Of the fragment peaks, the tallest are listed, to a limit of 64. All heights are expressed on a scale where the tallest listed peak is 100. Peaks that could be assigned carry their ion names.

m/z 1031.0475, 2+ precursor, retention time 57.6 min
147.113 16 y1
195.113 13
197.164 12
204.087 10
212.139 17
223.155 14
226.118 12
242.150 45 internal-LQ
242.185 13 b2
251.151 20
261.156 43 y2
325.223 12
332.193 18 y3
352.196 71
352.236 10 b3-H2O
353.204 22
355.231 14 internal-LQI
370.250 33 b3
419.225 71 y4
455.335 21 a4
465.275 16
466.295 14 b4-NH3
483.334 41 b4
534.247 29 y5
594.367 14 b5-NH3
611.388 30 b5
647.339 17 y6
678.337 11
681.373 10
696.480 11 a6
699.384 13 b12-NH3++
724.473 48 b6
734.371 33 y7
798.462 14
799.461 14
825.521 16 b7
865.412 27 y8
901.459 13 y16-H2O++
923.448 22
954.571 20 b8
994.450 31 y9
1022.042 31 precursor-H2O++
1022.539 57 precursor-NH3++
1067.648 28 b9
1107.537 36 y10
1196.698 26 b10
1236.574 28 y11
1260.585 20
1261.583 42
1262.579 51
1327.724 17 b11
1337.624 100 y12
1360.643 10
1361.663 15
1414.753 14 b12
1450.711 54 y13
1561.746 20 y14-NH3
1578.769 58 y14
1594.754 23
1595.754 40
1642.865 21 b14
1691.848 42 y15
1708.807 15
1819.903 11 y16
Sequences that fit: {"KLQIQITELEMSLDSANK": "99%"}
Calculated monoisotopic mass: 2060.0824 Da
Precursor mass error: -0.9 ppm
Bond coverage: 16 of 17
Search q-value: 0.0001
Source protein: Paramyosin (PSYICH_LOCUS13448, A0A9P0GES1)
Position in protein: 546-563
Protein's organism: Psylliodes chrysocephalus
Observed mass: 2060.080 Da
Order not shown by the fragments: K1-L2

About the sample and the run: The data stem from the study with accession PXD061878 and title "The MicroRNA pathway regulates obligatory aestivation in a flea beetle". Species of origin: Psylliodes chrysocephalus. Cleaved with trypsin. Instrument and fragmentation method: Q Exactive, HCD.